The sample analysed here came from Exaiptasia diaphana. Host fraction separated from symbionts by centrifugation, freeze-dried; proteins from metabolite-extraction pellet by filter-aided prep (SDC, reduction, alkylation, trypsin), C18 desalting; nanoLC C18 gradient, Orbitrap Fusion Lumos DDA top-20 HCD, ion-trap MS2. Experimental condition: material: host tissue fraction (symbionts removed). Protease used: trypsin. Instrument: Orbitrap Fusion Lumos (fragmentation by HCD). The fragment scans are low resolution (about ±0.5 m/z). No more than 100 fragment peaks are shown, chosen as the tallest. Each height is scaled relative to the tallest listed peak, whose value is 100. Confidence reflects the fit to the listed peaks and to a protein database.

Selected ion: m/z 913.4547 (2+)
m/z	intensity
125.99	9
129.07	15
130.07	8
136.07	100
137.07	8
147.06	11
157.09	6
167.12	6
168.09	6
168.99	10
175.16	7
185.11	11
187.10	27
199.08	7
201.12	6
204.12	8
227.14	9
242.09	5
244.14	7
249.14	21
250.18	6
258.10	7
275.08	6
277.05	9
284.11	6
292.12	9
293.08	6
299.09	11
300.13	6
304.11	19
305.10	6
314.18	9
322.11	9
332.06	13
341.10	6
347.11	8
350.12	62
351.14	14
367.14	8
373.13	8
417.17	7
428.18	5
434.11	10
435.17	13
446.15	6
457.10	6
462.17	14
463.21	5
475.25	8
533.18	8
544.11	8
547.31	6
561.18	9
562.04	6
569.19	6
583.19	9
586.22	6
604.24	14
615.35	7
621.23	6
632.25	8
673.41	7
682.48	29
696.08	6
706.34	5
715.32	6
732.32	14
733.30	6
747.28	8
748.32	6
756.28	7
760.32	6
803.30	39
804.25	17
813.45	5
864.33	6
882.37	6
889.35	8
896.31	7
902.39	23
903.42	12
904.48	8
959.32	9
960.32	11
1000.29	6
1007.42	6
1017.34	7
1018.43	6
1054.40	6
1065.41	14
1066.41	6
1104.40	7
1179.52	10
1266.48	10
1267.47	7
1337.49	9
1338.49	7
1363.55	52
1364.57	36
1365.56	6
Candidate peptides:
1) EGYIPSNYVAQEQSIK (prob. 0.99)
Elemental formula: C81H124N20O28 | Monoisotopic mass: 1824.8894 Da | Mass error: +3.0 ppm | Explained intensity: 54% | Backbone bonds with an ion: 13 of 15 | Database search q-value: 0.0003 | Organism: Exaiptasia diaphana | Precursor neutral mass: 1824.895 Da
Fragment matches: 129.07 (y1-H2O), 136.07 (Imm-Y), 147.06 (y1), 168.99 (b2-H2O), 187.10 (b2), 242.09 (y2-H2O), 322.11 (a3), 332.06 (b3-H2O), 347.11 (y3), 350.12 (b3), 351.14 (b3 isotope), 435.17 (a4), 457.10 (y4-H2O), 475.25 (y4), 533.18 (y9++), 586.22 (y5-H2O), 604.24 (y5), 682.48 (y12++), 715.32 (y6-NH3), 732.32 (y6), 803.30 (y7), 804.25 (y7 isotope), 896.31 (a8), 902.39 (y8), 903.42 (y8 isotope), 1065.41 (y9), 1179.52 (y10), 1266.48 (y11), 1267.47 (y11 isotope), 1363.55 (y12), 1364.57 (y12 isotope)